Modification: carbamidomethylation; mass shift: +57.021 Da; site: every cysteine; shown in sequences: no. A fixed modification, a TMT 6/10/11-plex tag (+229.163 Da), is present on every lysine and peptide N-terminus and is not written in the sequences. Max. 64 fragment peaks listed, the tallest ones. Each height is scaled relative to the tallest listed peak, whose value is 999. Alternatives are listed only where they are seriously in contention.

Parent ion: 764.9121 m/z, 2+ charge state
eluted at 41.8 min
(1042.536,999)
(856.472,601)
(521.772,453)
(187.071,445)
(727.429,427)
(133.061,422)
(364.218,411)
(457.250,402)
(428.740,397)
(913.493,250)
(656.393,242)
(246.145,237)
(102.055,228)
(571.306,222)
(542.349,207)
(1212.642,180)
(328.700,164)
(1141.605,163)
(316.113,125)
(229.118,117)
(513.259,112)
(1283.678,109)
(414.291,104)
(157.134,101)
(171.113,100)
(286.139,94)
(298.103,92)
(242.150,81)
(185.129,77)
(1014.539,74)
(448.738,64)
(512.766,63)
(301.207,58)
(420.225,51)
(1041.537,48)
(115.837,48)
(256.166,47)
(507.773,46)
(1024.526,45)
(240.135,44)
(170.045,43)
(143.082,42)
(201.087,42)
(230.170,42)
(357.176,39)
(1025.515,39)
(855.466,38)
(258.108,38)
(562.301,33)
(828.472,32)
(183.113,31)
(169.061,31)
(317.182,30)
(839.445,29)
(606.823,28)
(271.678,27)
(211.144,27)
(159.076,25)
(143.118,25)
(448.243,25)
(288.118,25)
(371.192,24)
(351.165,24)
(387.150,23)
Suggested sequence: ALQNAEGEVAALN (confident, 99%)
Formula: C62[13C]4H110N17[15N]O23; Mass error: +0.0 ppm; Matched intensity: 68%; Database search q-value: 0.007; From protein: Tropomyosin (A4URH3); Protein positions: 77-89; Measured neutral mass: 1527.810 Da
Annotated peaks:
102.055: immonium E
133.061: y1
143.082: internal AA
143.118: internal VA-CO
157.134: internal AL-CO
159.076: internal EG-CO
169.061: internal EG-H2O
171.113: internal VA
185.129: internal AL
187.071: internal EG
201.087: internal AE
229.118: y2-NH3
230.170: intact tag
242.150: internal LQ
246.145: y2
256.166: internal AAL
258.108: internal AEG
286.139: internal GEV
298.103: internal EGE-H2O
301.207: b1
316.113: internal EGE
317.182: y3
357.176: internal GEVA
371.192: y4-NH3
387.150: internal AEGE
414.291: b2
542.349: b3
656.393: b4
727.429: b5
828.472: a6
839.445: b6-NH3
856.472: b6
913.493: b7
1014.539: a8
1024.526: b8-H2O
1025.515: b8-NH3
1042.536: b8
1141.605: b9
1212.642: b10
1283.678: b11

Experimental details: Sample from Eriocheir sinensis. Proteome profiling of the androgenic gland of the Chinese mitten crab, part of a genome project that combined multiple omics to study sexual development. Androgenic gland samples from three crabs were analysed with no experimental groups. Sample conditions: material: androgenic gland. Proteins were cut into peptides with trypsin. Mass spectrometer Q Exactive HF, fragmentation HCD.